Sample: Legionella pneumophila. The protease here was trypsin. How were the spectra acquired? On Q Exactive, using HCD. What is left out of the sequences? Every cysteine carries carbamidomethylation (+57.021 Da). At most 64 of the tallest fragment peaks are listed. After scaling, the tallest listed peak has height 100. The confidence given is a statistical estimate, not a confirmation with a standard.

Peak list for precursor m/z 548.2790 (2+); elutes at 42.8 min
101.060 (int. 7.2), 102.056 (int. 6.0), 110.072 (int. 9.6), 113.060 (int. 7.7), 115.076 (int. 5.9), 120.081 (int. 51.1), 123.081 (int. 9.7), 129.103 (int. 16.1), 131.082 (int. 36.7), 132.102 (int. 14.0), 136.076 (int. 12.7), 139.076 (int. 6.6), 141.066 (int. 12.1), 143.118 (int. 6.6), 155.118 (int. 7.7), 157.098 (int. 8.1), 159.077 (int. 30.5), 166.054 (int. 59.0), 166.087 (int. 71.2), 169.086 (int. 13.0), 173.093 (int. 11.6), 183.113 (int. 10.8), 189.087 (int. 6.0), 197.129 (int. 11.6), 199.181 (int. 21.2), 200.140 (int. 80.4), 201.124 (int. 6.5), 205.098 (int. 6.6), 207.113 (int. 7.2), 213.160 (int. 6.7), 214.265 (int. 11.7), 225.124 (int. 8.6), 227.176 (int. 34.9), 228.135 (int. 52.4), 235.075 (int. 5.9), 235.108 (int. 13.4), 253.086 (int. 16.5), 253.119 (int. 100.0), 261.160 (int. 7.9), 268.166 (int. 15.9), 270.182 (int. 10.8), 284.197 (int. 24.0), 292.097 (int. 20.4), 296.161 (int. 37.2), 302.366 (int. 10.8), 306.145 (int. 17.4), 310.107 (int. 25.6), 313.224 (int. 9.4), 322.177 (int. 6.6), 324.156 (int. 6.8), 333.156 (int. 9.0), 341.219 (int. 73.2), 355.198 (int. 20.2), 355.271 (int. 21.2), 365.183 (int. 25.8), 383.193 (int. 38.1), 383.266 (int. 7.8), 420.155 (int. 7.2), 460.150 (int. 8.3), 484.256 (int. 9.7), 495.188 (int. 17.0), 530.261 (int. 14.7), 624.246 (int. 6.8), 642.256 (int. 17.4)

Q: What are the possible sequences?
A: NLLIFGQGSM[+15.9949] - 0.99

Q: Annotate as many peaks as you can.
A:
  102.056 y1-CH4SO
  120.081 immonium F
  166.054 y1
  189.087 y2-CH4SO
  200.140 a2
  228.135 b2
  235.075 y2-H2O
  253.086 y2
  292.097 y3-H2O
  310.107 y3
  313.224 a3
  333.156 internal-FGQ
  341.219 b3
  420.155 y4-H2O
  495.188 y5
  624.246 y6-H2O
  642.256 y6